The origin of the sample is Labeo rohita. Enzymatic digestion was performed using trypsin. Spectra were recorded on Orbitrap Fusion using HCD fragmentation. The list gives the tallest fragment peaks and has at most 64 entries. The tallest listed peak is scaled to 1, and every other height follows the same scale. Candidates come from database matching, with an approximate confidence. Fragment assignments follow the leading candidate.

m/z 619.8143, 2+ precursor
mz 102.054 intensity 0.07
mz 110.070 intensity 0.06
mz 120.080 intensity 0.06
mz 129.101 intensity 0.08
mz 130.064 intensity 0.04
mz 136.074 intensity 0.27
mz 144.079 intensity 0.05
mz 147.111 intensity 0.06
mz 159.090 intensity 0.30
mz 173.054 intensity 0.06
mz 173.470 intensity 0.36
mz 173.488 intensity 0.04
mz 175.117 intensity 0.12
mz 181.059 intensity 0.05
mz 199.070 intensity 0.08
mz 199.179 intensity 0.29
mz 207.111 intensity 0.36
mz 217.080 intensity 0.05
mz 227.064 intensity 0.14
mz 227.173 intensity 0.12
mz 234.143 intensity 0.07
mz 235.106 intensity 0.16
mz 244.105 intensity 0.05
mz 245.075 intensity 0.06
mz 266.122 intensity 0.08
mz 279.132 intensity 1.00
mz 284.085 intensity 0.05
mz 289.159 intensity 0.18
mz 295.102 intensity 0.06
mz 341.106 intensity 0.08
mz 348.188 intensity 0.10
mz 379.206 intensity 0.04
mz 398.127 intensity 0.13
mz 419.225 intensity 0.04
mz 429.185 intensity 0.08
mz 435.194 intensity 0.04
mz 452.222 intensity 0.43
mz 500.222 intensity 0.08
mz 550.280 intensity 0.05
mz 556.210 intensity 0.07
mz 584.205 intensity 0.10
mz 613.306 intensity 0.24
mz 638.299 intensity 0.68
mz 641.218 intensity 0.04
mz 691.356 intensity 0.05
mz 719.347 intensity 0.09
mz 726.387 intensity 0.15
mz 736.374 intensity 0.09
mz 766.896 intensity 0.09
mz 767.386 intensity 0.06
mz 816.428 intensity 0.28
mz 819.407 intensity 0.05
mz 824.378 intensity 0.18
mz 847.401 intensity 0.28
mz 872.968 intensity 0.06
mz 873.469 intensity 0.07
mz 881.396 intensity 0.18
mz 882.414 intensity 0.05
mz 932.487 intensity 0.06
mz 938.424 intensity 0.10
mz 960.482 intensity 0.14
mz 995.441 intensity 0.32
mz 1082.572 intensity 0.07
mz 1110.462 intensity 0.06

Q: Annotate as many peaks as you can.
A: 279.132 -> y2, 235.106 -> b2, 348.188 -> b3, 419.225 -> b4, 719.347 -> b6, 847.401 -> b7, 960.482 -> b8, 207.111 -> a2, 819.407 -> a7, 932.487 -> a8, 379.206 -> int. HQI, 429.185 -> int. YHQ, 500.222 -> int. AYHQ, 110.070 -> immonium H, 136.074 -> immonium Y

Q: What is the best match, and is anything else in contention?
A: AYLAYHQIPY
Probability: 99%

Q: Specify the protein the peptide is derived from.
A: Carboxypeptidase A1 (ROHU_007428, A0A498NWE3), residues 76 to 85.